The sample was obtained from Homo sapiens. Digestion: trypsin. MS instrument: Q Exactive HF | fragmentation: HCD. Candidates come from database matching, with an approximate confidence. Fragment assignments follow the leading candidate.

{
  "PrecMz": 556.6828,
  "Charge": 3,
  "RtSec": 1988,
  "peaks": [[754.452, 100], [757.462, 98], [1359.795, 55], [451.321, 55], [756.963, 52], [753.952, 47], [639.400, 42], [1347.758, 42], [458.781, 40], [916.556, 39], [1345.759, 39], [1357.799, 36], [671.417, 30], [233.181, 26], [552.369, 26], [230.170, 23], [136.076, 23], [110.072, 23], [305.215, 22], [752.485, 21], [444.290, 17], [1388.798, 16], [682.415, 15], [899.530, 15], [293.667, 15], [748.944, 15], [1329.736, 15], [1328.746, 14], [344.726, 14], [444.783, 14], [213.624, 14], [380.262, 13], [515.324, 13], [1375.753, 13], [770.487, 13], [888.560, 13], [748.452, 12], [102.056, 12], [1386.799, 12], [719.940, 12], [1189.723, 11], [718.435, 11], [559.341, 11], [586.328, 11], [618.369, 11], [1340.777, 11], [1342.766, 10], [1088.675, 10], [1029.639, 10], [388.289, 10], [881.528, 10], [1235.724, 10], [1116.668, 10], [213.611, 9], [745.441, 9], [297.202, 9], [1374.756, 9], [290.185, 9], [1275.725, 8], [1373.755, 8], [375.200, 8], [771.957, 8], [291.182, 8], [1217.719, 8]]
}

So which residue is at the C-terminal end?
K, that is, lysine.

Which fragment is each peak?
451.32 y1, 639.40 y3, 458.78 b5++, 916.56 b5, 671.42 b3-NH3, 552.37 y2, 305.22 intact tag, 752.49 y4, 899.53 b5-NH3, 344.73 b3++, 515.32 b6++, 770.49 b4-NH3, 888.56 a5, 102.06 imm(E), 1189.72 y8-H2O, 1088.68 a7, 1029.64 b6, 881.53 y5, 1116.67 b7, 1217.72 b8

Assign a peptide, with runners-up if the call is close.
(tmtpro)-RINVELSTK(tmtpro)
Certainty: high, 99%
Lower-ranked matches: none